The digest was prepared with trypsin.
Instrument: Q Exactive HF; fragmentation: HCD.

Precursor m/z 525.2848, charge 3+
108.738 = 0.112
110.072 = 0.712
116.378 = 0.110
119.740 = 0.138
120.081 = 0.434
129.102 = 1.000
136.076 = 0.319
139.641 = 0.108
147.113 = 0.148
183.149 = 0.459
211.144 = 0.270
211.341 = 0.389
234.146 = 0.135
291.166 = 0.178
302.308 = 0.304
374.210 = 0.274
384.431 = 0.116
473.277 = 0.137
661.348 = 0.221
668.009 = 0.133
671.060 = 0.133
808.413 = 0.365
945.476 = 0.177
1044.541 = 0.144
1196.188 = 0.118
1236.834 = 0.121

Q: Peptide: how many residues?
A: Residue count: 15.

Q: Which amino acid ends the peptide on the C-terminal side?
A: Lysine (K)

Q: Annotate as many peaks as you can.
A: 129.102 a_2; 110.072 H immonium; 183.149 int PL-CO; 120.081 F immonium; 808.413 y_8; 136.076 Y immonium; 211.144 int PL; 661.348 y_7; 291.166 y_3; 945.476 y_9; 147.113 y_1; 1044.541 y_10; 473.277 int VPLY; 234.146 y_2

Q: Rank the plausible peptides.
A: GVPLYVHFADLAGSK
Reliability: 99%